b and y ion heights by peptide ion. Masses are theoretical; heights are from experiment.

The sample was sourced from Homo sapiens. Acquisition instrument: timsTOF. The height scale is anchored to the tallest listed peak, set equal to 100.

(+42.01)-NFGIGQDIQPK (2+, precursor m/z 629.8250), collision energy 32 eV
244.17/35 [y2] 304.13/28 [b2]
361.15/38 [b3] 474.23/28 [b4]
485.31/30 [y4] 600.34/25 [y5]
728.39/43 [y6] 785.42/100 [y7]
898.50/87 [y8] 955.52/52 [y9]
1015.48/33 [b9]

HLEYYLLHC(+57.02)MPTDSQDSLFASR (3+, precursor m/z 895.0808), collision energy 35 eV
251.15/40 [b2] 480.26/30 [y4]
543.26/26 [b4] 593.34/30 [y5]
615.29/61 [b9^2] 662.31/92 [y12^2]
680.37/38 [y6] 680.81/42 [b10^2]
706.32/47 [b5] 727.83/80 [y13^2]
729.34/22 [b11^2] 779.86/52 [b12^2]
795.40/36 [y7] 807.85/57 [y14^2]
819.40/32 [b6] 837.38/67 [b13^2]
876.38/100 [y15^2] 880.89/42 [b14^2]
923.46/27 [y8] 932.49/46 [b7]
932.92/34 [y16^2] 989.46/31 [y17^2]
1002.43/36 [b16^2] 1010.49/22 [y9]
1069.55/40 [b8] 1070.99/33 [y18^2]
1152.52/48 [y19^2] 1217.05/31 [y20^2]
1229.58/38 [b9] 1273.59/41 [y21^2]
1323.62/49 [y12] 1360.62/52 [b10]

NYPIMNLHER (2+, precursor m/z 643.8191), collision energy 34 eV
304.16/56 [y2] 375.17/46 [b3]
441.22/48 [y3] 488.25/28 [b4]
554.30/23 [y4] 619.29/21 [b5]
668.35/68 [y5] 799.39/100 [y6]
846.42/37 [b7] 912.47/33 [y7]
1009.52/77 [y8]

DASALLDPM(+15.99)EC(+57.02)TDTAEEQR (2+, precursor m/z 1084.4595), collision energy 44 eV
432.22/57 [y3] 458.22/100 [b5]
571.31/38 [b6] 632.30/61 [y5]
686.34/93 [b7]

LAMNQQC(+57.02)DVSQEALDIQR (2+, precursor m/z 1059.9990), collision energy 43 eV
303.18/46 [y2] 416.26/48 [y3]
430.21/93 [b4] 531.29/70 [y4]
558.27/60 [b5] 644.37/46 [y5]
686.33/78 [b6] 715.41/100 [y6]
844.45/84 [y7] 961.39/59 [b8]
972.51/53 [y8] 1059.54/43 [y9]
1060.46/39 [b9] 1158.61/66 [y10]
1273.64/37 [y11] 1404.59/23 [b12]

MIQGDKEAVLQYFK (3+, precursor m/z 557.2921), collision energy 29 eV
245.13/34 [b2] 294.18/63 [y2]
349.70/100 [y5^2] 399.23/88 [y6^2]
401.69/34 [b7^2] 434.75/66 [y7^2]
457.24/66 [y3] 499.27/46 [y8^2]
563.32/63 [y9^2] 585.30/54 [y4]
649.34/48 [y11^2] 673.33/52 [b6]
698.39/65 [y5] 713.37/97 [y12^2]
762.38/52 [b13^2] 769.91/43 [y13^2]
797.46/64 [y6] 802.38/26 [b7]
868.49/51 [y7] 873.41/32 [b8]
997.54/40 [y8] 1125.63/35 [y9]
1297.68/25 [y11]

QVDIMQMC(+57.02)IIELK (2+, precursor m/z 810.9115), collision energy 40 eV
343.16/55 [b3] 389.24/68 [y3]
456.25/39 [b4] 502.32/100 [y4]
587.29/21 [b5] 615.41/56 [y5]
775.44/21 [y6] 906.48/44 [y7]
1006.42/27 [b8] 1034.54/71 [y8]
1165.58/25 [y9] 1278.66/46 [y10]
1361.63/54 [b11] 1393.69/33 [y11]
1492.76/20 [y12]